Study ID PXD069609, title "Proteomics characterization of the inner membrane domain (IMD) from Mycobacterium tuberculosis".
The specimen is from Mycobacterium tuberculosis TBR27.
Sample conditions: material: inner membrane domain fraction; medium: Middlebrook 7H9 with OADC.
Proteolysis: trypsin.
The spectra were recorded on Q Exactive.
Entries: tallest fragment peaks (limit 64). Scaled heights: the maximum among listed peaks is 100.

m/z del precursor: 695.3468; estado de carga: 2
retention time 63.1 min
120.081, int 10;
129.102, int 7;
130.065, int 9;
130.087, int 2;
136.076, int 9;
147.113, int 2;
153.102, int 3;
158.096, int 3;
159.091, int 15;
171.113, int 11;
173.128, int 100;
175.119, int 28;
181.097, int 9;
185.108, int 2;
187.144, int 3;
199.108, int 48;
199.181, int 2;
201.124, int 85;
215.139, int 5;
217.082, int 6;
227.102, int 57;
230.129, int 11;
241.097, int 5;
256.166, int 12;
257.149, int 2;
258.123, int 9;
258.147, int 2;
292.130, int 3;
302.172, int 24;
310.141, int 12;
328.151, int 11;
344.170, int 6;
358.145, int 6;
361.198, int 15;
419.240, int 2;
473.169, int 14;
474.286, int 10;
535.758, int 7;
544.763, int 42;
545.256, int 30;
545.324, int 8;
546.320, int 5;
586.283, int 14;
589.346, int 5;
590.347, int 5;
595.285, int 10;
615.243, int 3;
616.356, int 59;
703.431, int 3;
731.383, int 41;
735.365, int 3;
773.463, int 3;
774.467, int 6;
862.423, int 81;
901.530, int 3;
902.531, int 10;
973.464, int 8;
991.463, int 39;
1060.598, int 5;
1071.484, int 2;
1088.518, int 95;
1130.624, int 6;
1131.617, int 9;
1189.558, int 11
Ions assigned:
  175.119 y1
  361.198 y2
  474.286 y3
  545.324 y4
  616.356 y5
  731.383 y6
  862.423 y7
  991.463 y8
  1088.518 y9
  544.763 y9^2
  1189.558 y10
  595.285 y10^2
  201.124 b2
  302.172 b3
  344.170 y2-NH3
  973.464 y8-H2O
  1071.484 y9-NH3
  535.758 y9-H2O^2
  586.283 y10-H2O^2
  173.128 a2
  171.113 internal TP-CO
  181.097 internal TP-H2O
  187.144 internal LT-CO
  199.108 internal TP
  215.139 internal LT
  227.102 internal PE
  256.166 internal AAL
  310.141 internal TPE-H2O
  328.151 internal TPE
  358.145 internal PEM
  473.169 internal PEMD
  615.243 internal PEMDAA
  159.091 Imm-W
  545.256 y9^2+i
  546.320 y4+i
Best match: SLTPEMDAALWR [near certain]
PTMs: none
Cleavages seen: 10 of 11
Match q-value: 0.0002